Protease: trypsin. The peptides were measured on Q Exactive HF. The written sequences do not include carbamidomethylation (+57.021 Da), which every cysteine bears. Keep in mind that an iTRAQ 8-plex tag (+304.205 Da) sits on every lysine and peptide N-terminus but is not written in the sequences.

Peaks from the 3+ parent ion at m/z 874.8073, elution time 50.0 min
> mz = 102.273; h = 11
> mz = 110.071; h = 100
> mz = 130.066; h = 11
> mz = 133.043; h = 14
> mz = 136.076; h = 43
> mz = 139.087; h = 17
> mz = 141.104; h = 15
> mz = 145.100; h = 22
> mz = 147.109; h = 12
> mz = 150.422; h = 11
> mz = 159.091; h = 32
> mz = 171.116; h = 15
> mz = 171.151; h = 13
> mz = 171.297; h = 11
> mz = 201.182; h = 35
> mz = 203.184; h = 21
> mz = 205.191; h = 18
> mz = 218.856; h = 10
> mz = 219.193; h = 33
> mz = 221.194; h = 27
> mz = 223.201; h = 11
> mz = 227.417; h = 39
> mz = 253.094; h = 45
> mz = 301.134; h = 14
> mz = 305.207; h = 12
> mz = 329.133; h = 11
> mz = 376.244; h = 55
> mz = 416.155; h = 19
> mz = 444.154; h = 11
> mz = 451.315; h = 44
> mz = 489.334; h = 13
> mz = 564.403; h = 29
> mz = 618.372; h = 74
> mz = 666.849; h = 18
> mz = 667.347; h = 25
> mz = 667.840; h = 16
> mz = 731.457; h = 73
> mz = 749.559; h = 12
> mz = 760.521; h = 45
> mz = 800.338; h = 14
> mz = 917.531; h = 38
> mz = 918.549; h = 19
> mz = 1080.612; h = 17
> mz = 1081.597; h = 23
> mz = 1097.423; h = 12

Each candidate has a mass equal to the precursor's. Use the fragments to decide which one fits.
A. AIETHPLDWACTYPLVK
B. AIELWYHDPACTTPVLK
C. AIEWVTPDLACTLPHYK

AIELWYHDPACTTPVLK, choice B. Tally of matched b and y ions: 5 for A, 10 for B and 4 for C.

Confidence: near certain
Labelled peaks:
| m/z | ion |
|---|---|
| 110.07 | imm(H) |
| 618.37 | b3 |
| 731.46 | b4 |
| 376.24 | b1 |
| 253.09 | internal-HD |
| 760.52 | y4 |
| 451.32 | y1 |
| 136.08 | imm(Y) |
| 917.53 | b5 |
| 159.09 | imm(W) |
| 564.40 | y2 |
| 667.35 | b8++ iso1 |
| 416.16 | internal-YHD |
| 666.85 | b8++ |
| 1080.61 | b6 |
| 133.04 | imm(C(cam)) |
| 489.33 | b2 |
| 444.15 | internal-DPAC |